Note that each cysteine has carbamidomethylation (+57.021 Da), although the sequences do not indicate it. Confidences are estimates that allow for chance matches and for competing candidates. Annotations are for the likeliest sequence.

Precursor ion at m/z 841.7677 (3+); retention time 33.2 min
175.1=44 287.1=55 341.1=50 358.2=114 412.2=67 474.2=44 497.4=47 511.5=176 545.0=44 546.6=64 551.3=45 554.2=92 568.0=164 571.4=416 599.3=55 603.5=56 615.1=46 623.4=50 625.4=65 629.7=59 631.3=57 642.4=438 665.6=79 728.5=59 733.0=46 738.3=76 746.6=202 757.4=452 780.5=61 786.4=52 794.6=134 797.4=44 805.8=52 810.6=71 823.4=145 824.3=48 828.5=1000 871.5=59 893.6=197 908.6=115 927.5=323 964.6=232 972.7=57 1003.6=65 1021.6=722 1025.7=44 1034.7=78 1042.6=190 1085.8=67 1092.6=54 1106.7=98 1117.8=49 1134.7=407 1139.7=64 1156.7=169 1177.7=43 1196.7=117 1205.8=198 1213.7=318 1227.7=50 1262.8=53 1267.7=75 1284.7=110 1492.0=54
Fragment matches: no assignments
Interpretation: unassigned

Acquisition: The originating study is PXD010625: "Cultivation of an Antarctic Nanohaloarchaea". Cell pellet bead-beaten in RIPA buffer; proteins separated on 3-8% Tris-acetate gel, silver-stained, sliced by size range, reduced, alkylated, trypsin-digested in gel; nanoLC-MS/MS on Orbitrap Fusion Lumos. Recorded for this sample: run type: fraction series; organism: Candidatus Nanohaloarchaeum antarcticus with Halorubrum lacusprofundi (enrichment co-culture); material: cells (whole cell protein extract); extract: SDS-PAGE gel slice, in-gel trypsin digest; fraction: gel slice above 315 kDa. enzyme=trypsin. Run on Orbitrap Fusion Lumos. Fragment tolerance: 0.5 m/z.